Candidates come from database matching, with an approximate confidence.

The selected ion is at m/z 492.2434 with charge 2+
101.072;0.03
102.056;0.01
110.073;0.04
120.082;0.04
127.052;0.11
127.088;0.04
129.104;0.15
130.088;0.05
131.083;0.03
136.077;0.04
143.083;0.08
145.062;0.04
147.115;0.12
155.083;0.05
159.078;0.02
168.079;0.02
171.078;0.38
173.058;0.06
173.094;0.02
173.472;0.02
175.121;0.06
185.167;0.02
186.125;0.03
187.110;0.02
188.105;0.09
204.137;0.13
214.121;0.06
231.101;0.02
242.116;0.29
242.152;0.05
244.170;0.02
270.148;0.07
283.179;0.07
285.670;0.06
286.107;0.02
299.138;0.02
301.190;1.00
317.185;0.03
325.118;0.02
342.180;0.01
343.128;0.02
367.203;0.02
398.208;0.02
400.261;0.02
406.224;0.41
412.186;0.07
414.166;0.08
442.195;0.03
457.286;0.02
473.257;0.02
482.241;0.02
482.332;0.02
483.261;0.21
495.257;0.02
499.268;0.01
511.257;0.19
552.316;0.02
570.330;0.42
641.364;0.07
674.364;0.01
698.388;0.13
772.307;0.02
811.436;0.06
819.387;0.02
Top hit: GDP[+15.9949]GAP[+15.9949]GVPGK
Assignment confidence: 90%
Other possibilities: none close
Explained intensity: 79%; Bond coverage: 9 of 10; Neutral mass: 982.472 Da
Fragment matches: internal PG-CO at 127.088, y1-H2O at 129.104, y1-NH3 at 130.088, internal P[+15.9949]G-CO at 143.083, a2 at 145.062, y1 at 147.115, internal PG at 155.083, internal P[+15.9949]G at 171.078, b2 at 173.058, y2-H2O at 186.125, y2-NH3 at 187.110, y2 at 204.137, internal P[+15.9949]GA at 242.116, internal P[+15.9949]GV at 270.148, y3-H2O at 283.179, y6^2 at 285.670, b3 at 286.107, internal GAP[+15.9949]G at 299.138, y3 at 301.190, b4-H2O at 325.118, b4 at 343.128, internal P[+15.9949]GVP at 367.203, y4 at 400.261, y9^2 at 406.224, internal P[+15.9949]GAP[+15.9949]G at 412.186, b5 at 414.166, y5 at 457.286, internal P[+15.9949]GAP[+15.9949]GV at 511.257, y6 at 570.330, y7 at 641.364, y8 at 698.388, y9 at 811.436

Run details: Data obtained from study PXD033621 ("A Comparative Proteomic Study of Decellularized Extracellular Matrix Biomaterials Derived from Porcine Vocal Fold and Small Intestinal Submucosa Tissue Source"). The sample material stems from Sus scrofa. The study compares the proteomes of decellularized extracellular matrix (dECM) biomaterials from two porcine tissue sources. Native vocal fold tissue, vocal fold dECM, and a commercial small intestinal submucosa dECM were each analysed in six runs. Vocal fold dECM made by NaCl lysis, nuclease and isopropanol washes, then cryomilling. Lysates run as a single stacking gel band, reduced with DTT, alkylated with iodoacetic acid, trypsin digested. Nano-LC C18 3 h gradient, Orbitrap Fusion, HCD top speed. Enzyme used for proteolysis: trypsin. Run on Orbitrap Fusion.